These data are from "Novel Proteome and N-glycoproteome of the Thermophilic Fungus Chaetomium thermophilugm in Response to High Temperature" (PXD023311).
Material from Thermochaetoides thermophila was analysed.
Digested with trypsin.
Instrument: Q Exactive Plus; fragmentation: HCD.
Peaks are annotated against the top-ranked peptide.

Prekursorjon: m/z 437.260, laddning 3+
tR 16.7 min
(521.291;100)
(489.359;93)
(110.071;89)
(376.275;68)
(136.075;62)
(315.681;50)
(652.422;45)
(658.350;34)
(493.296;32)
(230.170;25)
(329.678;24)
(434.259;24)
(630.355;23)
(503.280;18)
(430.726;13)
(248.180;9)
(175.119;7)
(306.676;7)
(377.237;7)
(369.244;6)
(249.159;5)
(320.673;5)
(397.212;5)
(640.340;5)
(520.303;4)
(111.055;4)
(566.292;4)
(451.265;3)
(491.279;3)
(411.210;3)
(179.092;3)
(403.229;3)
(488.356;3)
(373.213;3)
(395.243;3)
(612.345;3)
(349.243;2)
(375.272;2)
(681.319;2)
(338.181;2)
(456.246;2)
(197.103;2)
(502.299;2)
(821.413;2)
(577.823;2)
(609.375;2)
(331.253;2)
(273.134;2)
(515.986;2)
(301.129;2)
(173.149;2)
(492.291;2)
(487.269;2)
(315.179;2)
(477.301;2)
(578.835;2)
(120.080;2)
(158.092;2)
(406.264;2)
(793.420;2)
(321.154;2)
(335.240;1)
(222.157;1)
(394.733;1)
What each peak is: 376.275 y1, 489.359 y2, 652.422 y3, 395.243 y4^2, 377.237 b1, 434.259 b2, 521.291 b3, 658.350 b4, 329.678 b4^2, 821.413 b5, 411.210 b5^2, 503.280 b3-H2O, 640.340 b4-H2O, 320.673 b4-H2O^2, 349.243 a1, 406.264 a2, 493.296 a3, 630.355 a4, 793.420 a5, 273.134 int. HY-CO, 301.129 int. HY, 110.071 immonium H, 120.080 immonium F, 136.075 immonium Y, 230.170 whole tag
Possible peptides: {"[TMT6plex]-FGSHYLK[TMT6plex]": "99%"}
Modifications: a TMT 6/10/11-plex tag on the N-terminus and a TMT 6/10/11-plex tag on K7; Calculated mass: 1308.7596 Da; Cleavages seen: 6 of 6; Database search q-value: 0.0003; Protein match: Dolichyl-phosphate-mannose--protein mannosyltransferase (CTHT_0008630, G0S039); Position in protein: 95-101; Organism: Chaetomium thermophilum; Measured neutral mass: 1308.758 Da